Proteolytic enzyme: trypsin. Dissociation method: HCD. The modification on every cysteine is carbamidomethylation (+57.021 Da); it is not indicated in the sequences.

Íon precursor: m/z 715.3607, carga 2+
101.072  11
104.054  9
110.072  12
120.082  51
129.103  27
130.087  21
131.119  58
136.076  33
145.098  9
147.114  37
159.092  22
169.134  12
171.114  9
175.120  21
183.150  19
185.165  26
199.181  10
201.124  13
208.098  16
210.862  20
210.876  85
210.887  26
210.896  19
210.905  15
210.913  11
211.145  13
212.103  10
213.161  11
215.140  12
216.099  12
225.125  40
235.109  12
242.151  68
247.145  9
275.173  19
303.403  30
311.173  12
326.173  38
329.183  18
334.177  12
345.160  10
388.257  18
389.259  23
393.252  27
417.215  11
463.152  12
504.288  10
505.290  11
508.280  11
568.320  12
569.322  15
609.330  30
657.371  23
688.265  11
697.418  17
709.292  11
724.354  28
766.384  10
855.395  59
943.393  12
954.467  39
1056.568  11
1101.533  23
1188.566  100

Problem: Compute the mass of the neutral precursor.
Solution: In daltons, 1428.707, from (m/z − 1.00728) × 2.

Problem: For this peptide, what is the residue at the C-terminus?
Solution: K = lysine.

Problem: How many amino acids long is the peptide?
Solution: Residue count: 12.

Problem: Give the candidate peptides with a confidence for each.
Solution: IQSFVMDTDFVK
Assignment confidence: confident, 99%

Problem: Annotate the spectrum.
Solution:
- 101.07: immonium Q
- 104.05: immonium M
- 120.08: immonium F
- 129.10: y1-H2O
- 130.09: y1-NH3
- 147.11: y1
- 225.13: b2-NH3
- 242.15: b2
- 311.17: b3-H2O
- 329.18: b3
- 334.18: int(SFV)
- 393.25: y3
- 463.15: int(MDTD)
- 508.28: y4
- 609.33: y5
- 724.35: y6
- 855.40: y7
- 954.47: y8
- 1101.53: y9
- 1188.57: y10

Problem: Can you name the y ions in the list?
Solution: y1, y3, y4, y5, y6, y7, y8, y9 and y10.

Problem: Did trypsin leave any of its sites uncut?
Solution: Count: 0.

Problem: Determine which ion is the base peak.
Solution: The m/z 1188.566 peak is y10, meaning the last 10 residues (SFVMDTDFVK), charge 1+.